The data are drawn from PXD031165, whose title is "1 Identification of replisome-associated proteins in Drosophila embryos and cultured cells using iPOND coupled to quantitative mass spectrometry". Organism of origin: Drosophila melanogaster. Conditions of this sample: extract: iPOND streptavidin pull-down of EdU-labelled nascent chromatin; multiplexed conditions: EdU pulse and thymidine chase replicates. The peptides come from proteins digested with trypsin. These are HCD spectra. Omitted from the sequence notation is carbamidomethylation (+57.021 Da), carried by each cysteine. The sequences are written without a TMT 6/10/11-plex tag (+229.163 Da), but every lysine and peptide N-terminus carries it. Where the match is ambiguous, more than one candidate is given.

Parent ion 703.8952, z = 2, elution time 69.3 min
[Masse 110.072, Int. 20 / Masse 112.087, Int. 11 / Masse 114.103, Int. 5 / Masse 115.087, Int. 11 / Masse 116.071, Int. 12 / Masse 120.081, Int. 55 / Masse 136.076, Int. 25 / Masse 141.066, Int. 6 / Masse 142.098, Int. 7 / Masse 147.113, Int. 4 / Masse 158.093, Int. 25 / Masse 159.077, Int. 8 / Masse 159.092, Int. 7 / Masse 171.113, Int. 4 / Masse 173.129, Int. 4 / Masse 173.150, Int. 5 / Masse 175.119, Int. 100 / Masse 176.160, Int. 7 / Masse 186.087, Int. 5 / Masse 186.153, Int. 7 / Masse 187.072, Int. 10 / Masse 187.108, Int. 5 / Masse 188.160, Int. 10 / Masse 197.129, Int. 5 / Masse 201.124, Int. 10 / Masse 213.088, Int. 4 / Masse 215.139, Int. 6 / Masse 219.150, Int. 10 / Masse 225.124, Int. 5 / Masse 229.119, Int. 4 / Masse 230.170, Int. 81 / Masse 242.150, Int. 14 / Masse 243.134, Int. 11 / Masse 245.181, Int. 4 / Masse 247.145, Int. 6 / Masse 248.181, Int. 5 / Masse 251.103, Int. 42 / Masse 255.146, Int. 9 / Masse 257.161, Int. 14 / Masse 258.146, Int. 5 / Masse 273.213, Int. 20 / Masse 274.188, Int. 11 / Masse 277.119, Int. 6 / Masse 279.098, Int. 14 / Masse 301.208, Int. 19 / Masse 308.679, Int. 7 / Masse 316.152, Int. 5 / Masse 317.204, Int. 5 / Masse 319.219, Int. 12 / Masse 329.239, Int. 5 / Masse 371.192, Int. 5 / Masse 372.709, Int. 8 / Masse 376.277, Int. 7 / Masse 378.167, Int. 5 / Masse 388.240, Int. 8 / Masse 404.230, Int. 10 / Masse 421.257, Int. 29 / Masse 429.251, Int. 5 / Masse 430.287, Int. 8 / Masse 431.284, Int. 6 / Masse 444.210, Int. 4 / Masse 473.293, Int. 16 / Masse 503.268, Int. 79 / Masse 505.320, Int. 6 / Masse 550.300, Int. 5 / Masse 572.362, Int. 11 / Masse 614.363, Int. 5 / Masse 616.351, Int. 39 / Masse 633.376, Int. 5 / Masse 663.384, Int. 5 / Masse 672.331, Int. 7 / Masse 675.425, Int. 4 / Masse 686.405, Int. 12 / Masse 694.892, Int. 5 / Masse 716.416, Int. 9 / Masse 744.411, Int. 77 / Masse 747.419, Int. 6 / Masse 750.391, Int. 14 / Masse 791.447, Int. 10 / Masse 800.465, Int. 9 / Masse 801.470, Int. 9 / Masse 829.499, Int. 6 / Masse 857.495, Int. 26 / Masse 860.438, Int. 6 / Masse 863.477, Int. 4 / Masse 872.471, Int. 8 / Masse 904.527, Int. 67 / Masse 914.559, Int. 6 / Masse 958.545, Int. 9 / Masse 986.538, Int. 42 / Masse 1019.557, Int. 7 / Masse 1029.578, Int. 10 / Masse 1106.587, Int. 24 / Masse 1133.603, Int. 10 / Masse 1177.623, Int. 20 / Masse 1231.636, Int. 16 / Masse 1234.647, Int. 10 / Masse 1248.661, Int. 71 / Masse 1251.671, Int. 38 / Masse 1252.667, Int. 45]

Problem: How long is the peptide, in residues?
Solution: The peptide has 10 residues.

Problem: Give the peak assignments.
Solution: 112.087 R-NH3 immonium, 120.081 F immonium, 158.093 y1-NH3, 175.119 y1, 201.124 int(DI-CO), 215.139 int(LE-CO), 219.150 int(FV-CO), 225.124 int(LE-H2O), 229.119 int(DI), 230.170 cleaved tag, 242.150 int(IQ), 243.134 int(LE), 247.145 int(FV), 257.161 y2-NH3, 273.213 a1, 274.188 y2, 277.119 int(EF), 301.208 b1, 316.152 int(SDI), 371.192 int(QLE), 388.240 b2, 404.230 y3-NH3, 421.257 y3, 444.210 int(SDIQ), 503.268 b3, 550.300 y4, 616.351 b4, 663.384 y5, 694.892 prec-H2O^2, 716.416 a5, 744.411 b5, 791.447 y6, 829.499 a6, 857.495 b6, 904.527 y7, 958.545 a7, 986.538 b7, 1019.557 y8, 1106.587 y9, 1133.603 b8

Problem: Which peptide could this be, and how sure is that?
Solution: ASDIQLEFVR (confidence 99%)

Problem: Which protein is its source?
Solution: Dolichyl-diphosphooligosaccharide--protein glycosyltransferase 48 kDa subunit (Ost48, Q24319), residues 333 to 342.

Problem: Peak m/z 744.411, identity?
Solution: The peak at m/z 744.411 is assigned to b5, which represents the first 5 residues (ASDIQ), charge 1+.